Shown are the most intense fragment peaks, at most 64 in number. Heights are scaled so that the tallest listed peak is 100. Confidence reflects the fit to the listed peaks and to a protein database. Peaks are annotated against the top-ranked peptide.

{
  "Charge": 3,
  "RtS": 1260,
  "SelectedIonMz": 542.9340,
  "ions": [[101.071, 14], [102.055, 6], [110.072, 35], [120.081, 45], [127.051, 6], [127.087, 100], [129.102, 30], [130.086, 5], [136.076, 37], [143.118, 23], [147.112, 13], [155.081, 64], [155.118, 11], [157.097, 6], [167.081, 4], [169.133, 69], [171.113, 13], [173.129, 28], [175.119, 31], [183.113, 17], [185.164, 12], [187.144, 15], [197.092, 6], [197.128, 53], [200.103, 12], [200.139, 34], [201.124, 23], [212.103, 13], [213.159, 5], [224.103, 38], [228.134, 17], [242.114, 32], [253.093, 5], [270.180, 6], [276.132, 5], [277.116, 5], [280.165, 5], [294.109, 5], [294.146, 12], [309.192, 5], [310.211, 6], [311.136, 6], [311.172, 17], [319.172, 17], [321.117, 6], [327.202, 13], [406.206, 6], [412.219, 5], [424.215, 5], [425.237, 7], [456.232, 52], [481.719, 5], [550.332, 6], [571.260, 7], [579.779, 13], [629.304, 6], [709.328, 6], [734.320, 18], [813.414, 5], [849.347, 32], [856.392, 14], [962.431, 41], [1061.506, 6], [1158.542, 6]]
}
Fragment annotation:
  175.119 y(1)
  319.172 y(3)
  456.232 y(4)
  571.260 y(5)
  734.320 y(6)
  849.347 y(7)
  962.431 y(8)
  481.719 y(8)^2
  1061.506 y(9)
  1158.542 y(10)
  579.779 y(10)^2
  155.081 b(2)
  242.114 b(3)
  224.103 b(3)-H2O
  127.087 a(2)
  169.133 int. PV-CO
  173.129 int. SL-CO
  183.113 int. SL-H2O
  185.164 int. VL-CO
  197.128 int. PV
  200.139 int. LN-CO
  201.124 int. SL
  212.103 int. NP
  213.159 int. VL
  228.134 int. LN
  253.093 int. DH
  310.211 int. PVL
  311.172 int. NPV
  412.219 int. PSLN
  425.237 int. PVLD
  110.072 imm. H
  136.076 imm. Y
First choice: GPSLNPVLDYDHGSR, 99%
Modifications: none
Molecular formula: C70H107N21O24
Theoretical neutral mass: 1625.7798 Da
Share of listed intensity explained: 72%
Cleavages seen: 11 of 14
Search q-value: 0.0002
Protein: Matrin-3 (MATR3, P43243)
Position in protein: 193-207
Species: Homo sapiens
Precursor neutral mass: 1625.780 Da

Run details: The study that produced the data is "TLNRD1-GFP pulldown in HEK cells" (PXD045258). The sample derives from Homo sapiens. Conditions of this sample: strain: HEK293T; material: cell lysate; genotype: transient expression of GFP; treatment: GFP bait (control); medium: DMEM with 10% fetal bovine serum; extract: GFP-Trap pulldown. The digestion used trypsin. Instrument = Orbitrap Fusion Lumos; fragmentation = HCD.